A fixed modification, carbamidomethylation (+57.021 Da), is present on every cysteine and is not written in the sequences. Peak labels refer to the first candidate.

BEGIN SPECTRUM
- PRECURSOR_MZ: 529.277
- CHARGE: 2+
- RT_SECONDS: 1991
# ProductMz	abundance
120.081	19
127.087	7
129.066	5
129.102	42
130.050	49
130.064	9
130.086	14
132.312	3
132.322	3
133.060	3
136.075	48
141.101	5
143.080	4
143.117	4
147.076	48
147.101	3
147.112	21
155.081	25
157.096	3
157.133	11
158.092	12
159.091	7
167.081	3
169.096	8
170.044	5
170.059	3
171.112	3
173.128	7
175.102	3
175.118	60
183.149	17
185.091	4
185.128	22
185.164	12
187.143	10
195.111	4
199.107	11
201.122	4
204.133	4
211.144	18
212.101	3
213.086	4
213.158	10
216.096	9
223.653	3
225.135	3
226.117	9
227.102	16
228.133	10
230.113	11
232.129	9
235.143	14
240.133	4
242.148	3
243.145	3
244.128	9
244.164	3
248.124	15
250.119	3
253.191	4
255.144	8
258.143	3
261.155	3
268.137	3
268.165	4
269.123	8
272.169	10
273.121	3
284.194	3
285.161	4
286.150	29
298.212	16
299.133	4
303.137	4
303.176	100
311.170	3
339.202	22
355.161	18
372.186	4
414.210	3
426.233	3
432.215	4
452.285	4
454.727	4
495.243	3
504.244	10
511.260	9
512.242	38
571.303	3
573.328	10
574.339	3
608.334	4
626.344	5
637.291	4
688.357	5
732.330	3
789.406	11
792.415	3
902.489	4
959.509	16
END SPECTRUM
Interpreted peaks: 147.076 (y1), 248.124 (y2), 432.215 (y4), 211.144 (b2), 452.285 (b4), 626.344 (b6), 129.066 (y1-H2O), 130.050 (y1-NH3), 230.113 (y2-H2O), 608.334 (b6-H2O), 792.415 (b8-H2O), 183.149 (a2)
Rank 1: LPLQSSPSTQ, 95%
PTMs: none | Elemental formula: C45H76N12O17 | Bonds covered: 5 of 9 | Source protein: Kinetochore-associated protein DSN1 homolog (Dsn1, Q9CYC5) | Protein positions: 339-348 | Species: Mus musculus | Observed mass: 1056.539 Da | Order not fixed by the main ion series: L1-P2, L3-Q4, P7-S8

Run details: Sampled organism(s): Mus musculus. The sample: material: male germ cells; fraction: fraction 2. Protease used: trypsin. How were the spectra acquired? On Q Exactive HF, using HCD.